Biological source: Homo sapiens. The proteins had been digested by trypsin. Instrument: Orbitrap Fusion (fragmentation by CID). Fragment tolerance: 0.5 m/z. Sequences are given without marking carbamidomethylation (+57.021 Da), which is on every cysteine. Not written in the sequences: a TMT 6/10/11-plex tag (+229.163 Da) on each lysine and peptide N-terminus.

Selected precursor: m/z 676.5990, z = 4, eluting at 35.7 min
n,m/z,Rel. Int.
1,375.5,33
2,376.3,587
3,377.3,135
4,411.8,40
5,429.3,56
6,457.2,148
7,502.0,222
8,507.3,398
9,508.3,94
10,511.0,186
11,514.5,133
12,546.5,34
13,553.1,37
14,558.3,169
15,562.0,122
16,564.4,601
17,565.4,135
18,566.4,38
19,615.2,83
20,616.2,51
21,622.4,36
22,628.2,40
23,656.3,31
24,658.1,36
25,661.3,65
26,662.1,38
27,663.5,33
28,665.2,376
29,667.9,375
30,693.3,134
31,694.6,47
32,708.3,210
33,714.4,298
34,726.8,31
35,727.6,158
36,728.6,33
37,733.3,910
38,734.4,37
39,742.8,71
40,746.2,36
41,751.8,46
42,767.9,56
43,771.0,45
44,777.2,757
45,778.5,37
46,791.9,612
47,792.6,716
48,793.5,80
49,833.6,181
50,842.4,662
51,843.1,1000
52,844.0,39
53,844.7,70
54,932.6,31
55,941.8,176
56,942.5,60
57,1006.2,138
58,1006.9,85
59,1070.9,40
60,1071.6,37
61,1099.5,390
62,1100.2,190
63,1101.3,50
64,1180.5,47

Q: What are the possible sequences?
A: QNWFWGHQGLVTPTEEGMK 99%

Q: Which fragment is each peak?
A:
| m/z | ion |
|---|---|
| 842.4 | b12++ |
| 791.9 | b11++ |
| 564.4 | y3 |
| 376.3 | y1 |
| 507.3 | y2 |
| 1099.5 | b17++ |
| 511.0 | y7++ |
| 833.6 | b12-H2O++ |
| 941.8 | b14++ |
| 1006.2 | b15++ |
| 565.4 | y3 isotope |
| 377.3 | y1 isotope |
| 693.3 | y4 |
| 508.3 | y2 isotope |
| 411.8 | y5++ |

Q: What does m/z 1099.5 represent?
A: m/z 1099.5 is identified as b17++, representing the first 17 residues (QNWFWGHQGLVTPTEEG), charge 2+.

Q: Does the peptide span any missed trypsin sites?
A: It has none.

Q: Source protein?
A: Cytochrome P450 4F11 (CYP4F11, Q9HBI6), residues 57 to 75.

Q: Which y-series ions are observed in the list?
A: y1, y2, y3, y4, y5 and y7.